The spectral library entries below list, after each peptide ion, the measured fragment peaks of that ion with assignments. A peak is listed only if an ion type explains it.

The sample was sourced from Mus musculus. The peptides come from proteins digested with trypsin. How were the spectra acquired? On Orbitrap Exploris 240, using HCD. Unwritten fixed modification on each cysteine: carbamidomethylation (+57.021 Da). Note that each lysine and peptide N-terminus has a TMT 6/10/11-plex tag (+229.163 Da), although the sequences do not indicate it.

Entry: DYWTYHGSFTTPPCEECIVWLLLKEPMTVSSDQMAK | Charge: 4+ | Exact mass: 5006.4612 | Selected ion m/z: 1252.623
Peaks
110.071|79 Imm-H
136.075|15 Imm-Y
230.169|54 whole tag
345.196|17 b1
355.142|15 int. PPC
376.274|37 y1
447.311|33 y2
484.184|25 int. PPCE
508.259|13 b2
548.257|35 b6++
576.767|62 b7++
578.351|19 y3
611.278|34 b8-H2O++
613.227|31 int. PPCEE
620.283|73 b8++
684.812|27 b9-H2O++
693.817|26 b9++
706.410|50 y4
735.335|82 b10-H2O++
773.257|29 int. PPCEEC
785.859|28 b11-H2O++
794.864|14 b11++
795.385|58 b4
908.468|18 y6
930.453|16 a5
940.438|21 b5-H2O
955.507|27 y13++
958.448|100 b5
995.500|43 y7
1012.049|27 y14++
1067.512|12 a6
1068.593|33 y15++
1094.571|14 y8
1095.501|40 b6
1125.133|29 y16++
1140.584|50 y25+++
1152.527|15 b7
1180.991|12 b17++
1195.615|17 y9
1218.172|44 y17++
1239.559|16 b8
1267.706|29 y18++
1386.627|13 b9
1423.709|90 y11
1469.662|15 b10-H2O
1552.742|32 y12
1570.713|31 b11-H2O
1588.723|21 b11
1710.373|17 y25++
1710.875|38 y25++ isotope
$$$$
Assignment confidence: near certain, 99%

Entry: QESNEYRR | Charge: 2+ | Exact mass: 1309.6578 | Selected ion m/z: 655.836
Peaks
112.087|9 Imm-R-NH3
136.076|5 Imm-Y
157.108|6 y1-H2O
158.092|5 y1-NH3
175.119|100 y1
230.170|22 whole tag
330.234|9 a1
358.229|14 b1
459.276|6 a2
487.271|17 b2
494.284|11 y3
568.781|19 b7++
574.300|6 b3
646.831|21 parent-H2O++
647.323|82 parent-NH3++
670.336|6 b4-H2O
688.347|14 b4
789.399|10 a5
807.373|4 y6-NH3
817.389|35 b5
824.400|8 y6
936.418|4 y7-NH3
952.457|5 a6
953.442|7 y7
980.448|14 b6
1108.558|7 a7
1119.523|4 b7-NH3
1136.554|19 b7
$$$$
Assignment confidence: near certain, 99%